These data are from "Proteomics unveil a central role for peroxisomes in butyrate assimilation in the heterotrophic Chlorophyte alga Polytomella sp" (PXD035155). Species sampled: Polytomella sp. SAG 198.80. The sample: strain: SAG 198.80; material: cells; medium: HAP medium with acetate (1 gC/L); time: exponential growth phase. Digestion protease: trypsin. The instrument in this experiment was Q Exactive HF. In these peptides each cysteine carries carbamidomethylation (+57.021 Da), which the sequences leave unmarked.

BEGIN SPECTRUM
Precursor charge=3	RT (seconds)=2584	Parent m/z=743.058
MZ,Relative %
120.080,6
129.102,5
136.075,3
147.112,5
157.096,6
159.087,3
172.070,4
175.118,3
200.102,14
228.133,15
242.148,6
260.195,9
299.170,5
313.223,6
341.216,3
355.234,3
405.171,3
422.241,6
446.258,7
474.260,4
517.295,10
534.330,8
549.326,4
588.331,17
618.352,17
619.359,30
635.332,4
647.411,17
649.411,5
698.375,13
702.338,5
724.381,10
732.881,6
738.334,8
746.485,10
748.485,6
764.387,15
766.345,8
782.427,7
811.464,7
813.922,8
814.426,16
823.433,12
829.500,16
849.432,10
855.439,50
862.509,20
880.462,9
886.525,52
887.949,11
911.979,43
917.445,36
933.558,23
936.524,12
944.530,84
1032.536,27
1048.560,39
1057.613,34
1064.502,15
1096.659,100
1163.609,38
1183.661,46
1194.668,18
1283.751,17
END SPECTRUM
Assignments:
- a2+, 129.10
- y1+, 147.11
- b2+, 157.10
- AAG internal, 200.10
- b3+, 228.13
- GAL internal, 242.15
- y2+, 260.20
- VAAG internal, 299.17
- a4+, 313.22
- b4+, 341.22
- GALL internal, 355.23
- y4+, 446.26
- y5+, 517.30
- y6+, 588.33
- y15++, 764.39
- y16++, 813.92
- y10+, 944.53
- y11+, 1057.61
- y12+, 1194.67
Interpretation: VGALLM(ox)VDM(ox)AHISGLVAAGELK (very high, 99%)
PTMs: oxidation on M6 and oxidation on M9 | Molecular formula: C97H167N25O30S2 | Monoisotopic mass: 2226.1752 Da | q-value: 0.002 | Order not shown by the fragments: V1-G2, L5-M6, D8-A10, S13-V16, G19-E20